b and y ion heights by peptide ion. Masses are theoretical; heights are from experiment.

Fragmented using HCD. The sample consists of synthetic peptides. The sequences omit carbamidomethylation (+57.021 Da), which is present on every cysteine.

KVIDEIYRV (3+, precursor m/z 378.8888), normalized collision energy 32
118.086	4	y1
219.129	2	y3++
228.171	3	b2
274.187	10	y2
341.255	10	b3
437.251	100	y3
456.282	14	b4
550.335	16	y4
585.324	12	b5
679.377	1	y5

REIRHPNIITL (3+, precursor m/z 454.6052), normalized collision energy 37
132.102	20	y1
233.150	20	y2
278.172	3	b4++
286.151	3	b2
346.701	8	b5++
395.228	2	b6++
399.235	1	b3
404.240	1	y7++
452.249	100	b7++
508.791	44	b8++
555.336	5	b4
565.333	17	b9++
615.857	2	b10++
670.413	1	y6
692.395	1	b5
903.491	1	b7

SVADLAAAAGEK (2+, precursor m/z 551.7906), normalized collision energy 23
147.113	2	y1
187.108	88	b2
258.145	20	b3
276.155	1	y2
333.177	7	y3
365.708	3	y8++
373.172	18	b4
404.214	8	y4
423.222	1	y9++
458.740	9	y10++
475.251	13	y5
486.256	14	b5
508.275	2	y11++
546.288	33	y6
557.293	8	b6
617.325	52	y7
628.330	3	b7
699.367	2	b8
730.409	16	y8
770.404	2	b9
827.426	1	b10
845.436	27	y9
916.473	100	y10
956.468	1	b11
1015.542	1	y11

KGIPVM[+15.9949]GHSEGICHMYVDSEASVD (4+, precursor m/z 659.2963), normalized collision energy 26
134.045	20	y1
233.113	31	y2
299.208	8	b3
605.278	11	b16+++
638.300	20	b17+++
676.643	38	b18+++
705.653	30	b19+++
748.668	100	b20+++
772.347	45	b21+++
801.357	18	b22+++
825.881	8	b15++
956.947	16	b17++
1014.460	15	b18++
1122.498	19	b20++

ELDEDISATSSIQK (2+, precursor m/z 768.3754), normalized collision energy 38
147.113	16	y1
243.134	22	b2
275.171	48	y2
358.161	19	b3
388.255	27	y3
475.287	34	y4
487.203	4	b4
562.320	40	y5
602.230	11	b5
663.367	43	y6
734.404	36	y7
821.436	100	y8
934.520	28	y9
1049.547	16	y10
1178.590	7	y11
1293.617	11	y12